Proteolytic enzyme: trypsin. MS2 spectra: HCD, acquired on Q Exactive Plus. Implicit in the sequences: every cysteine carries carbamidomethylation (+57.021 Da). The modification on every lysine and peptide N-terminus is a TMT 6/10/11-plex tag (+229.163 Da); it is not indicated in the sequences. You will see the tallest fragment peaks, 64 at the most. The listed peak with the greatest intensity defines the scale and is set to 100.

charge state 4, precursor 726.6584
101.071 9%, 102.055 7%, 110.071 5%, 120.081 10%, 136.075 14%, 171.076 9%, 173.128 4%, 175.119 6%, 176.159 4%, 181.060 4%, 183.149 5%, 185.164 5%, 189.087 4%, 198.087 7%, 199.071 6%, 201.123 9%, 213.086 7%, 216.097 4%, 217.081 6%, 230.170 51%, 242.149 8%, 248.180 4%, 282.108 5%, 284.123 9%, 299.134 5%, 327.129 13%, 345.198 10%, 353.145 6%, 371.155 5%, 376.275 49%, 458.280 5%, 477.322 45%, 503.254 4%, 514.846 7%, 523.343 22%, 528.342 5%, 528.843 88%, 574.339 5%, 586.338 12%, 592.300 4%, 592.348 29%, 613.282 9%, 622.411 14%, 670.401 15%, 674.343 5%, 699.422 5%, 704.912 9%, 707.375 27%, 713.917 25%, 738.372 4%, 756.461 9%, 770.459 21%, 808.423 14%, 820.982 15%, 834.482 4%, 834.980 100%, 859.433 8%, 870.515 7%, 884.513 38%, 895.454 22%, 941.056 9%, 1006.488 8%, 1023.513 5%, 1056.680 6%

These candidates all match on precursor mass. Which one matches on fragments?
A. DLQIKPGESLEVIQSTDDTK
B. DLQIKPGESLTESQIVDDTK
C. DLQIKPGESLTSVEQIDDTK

It's A: DLQIKPGESLEVIQSTDDTK. Looking at matched b and y ions, we get 19 for A, 14 for B and 14 for C.

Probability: 99%
Fragment matches: b11++ = 834.980, b5++ = 528.843, whole tag = 230.170, y1+ = 376.275, y2+ = 477.322, b12++ = 884.513, y3+ = 592.348, y4+ = 707.375, b9++ = 713.917, y6+ = 895.454, b10++ = 770.459, b8++ = 670.401, y5+ = 808.423, b3+ = 586.338, b1+ = 345.198, int(PGESLE) = 613.282, int(SL) = 201.123, int(PGE) = 284.123, b13++ = 941.056, b9-H2O++ = 704.912, Imm-Q = 101.071, int(ST-H2O) = 171.076, y7-NH3+ = 1006.488, int(LQ) = 242.149, Imm-E = 102.055, int(QS-H2O) = 198.087, b5+ = 1056.680, int(ES) = 217.081, int(ES-H2O) = 199.071, int(PGES) = 371.155, b4+ = 699.422, y7+ = 1023.513, y3-H2O+ = 574.339, y10-NH3++ = 674.343, b2+ = 458.280, int(ST) = 189.087, int(QS) = 216.097, int(SL-CO) = 173.128, y7-H2O++ = 503.254